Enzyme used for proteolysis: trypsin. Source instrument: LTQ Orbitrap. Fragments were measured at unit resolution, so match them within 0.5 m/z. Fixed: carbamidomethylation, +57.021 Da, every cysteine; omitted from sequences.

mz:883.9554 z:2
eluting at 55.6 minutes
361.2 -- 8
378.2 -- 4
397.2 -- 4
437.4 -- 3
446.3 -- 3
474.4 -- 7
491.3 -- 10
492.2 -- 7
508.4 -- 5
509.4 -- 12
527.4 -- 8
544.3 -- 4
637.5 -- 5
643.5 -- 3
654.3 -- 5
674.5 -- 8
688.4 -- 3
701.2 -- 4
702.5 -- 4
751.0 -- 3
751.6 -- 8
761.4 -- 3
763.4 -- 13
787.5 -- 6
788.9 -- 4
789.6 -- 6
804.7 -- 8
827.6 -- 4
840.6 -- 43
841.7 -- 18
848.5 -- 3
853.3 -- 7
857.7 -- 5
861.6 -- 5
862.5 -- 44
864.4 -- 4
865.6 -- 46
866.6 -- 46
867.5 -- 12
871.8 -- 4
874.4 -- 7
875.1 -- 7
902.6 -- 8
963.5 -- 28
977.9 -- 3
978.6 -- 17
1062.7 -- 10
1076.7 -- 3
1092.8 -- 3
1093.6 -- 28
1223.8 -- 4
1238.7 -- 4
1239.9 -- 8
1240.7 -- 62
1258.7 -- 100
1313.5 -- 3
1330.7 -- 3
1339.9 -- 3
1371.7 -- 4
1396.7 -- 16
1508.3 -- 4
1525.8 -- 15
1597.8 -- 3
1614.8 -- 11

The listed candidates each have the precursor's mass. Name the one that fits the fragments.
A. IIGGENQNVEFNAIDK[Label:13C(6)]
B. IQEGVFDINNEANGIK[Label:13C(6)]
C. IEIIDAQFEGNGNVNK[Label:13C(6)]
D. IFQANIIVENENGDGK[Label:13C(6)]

Best fit: B

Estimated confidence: confident, 99%
Peak assignments: 437.4 is y4, 508.4 is y5, 637.5 is y6, 751.6 is y7, 865.6 is y8, 978.6 is y9, 1093.6 is y10, 1240.7 is y11, 1339.9 is y12, 1396.7 is y13, 1525.8 is y14, 763.4 is y14^2, 827.6 is y15^2, 527.4 is b5, 674.5 is b6, 902.6 is b8, 1330.7 is b12, 1614.8 is b15, 848.5 is y8-NH3, 509.4 is b5-H2O, 1597.8 is b15-NH3, 761.4 is a7, 875.1 is parent-H2O^2